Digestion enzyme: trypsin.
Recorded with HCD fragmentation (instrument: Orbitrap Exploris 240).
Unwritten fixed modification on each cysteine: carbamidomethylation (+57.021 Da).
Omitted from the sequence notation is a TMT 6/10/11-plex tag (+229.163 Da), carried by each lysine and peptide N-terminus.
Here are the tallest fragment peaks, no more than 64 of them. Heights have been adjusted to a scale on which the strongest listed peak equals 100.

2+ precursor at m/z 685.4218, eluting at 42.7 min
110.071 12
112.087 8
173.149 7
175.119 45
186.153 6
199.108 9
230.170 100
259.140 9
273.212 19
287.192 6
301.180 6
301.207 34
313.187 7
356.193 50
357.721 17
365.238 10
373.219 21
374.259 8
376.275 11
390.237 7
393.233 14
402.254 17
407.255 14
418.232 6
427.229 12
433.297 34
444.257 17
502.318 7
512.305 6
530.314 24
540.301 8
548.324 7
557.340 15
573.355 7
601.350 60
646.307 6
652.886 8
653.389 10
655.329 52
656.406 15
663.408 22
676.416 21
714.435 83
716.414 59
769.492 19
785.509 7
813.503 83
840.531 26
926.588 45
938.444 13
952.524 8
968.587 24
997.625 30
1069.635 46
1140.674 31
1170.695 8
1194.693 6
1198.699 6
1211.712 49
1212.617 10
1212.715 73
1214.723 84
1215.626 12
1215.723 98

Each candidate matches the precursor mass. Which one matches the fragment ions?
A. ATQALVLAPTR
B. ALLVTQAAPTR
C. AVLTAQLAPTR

A - ATQALVLAPTR. In terms of matched b and y ions, the counts are 17 for A, 7 for B and 9 for C.

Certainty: secure
Annotated peaks: 112.087 [imm R-NH3] | 175.119 [y1] | 199.108 [int(PT)] | 230.170 [tag ion] | 259.140 [y2-NH3] | 273.212 [a1] | 301.207 [b1] | 313.187 [int(QAL)] | 356.193 [y3-NH3] | 373.219 [y3] | 374.259 [a2] | 402.254 [b2] | 427.229 [y4-NH3] | 444.257 [y4] | 502.318 [a3] | 512.305 [b3-H2O] | 530.314 [b3] | 557.340 [y5] | 573.355 [a4] | 601.350 [b4] | 656.406 [y6] | 676.416 [precursor-H2O++] | 714.435 [b5] | 769.492 [y7] | 785.509 [a6] | 813.503 [b6] | 840.531 [y8] | 926.588 [b7] | 968.587 [y9] | 997.625 [b8] | 1069.635 [y10]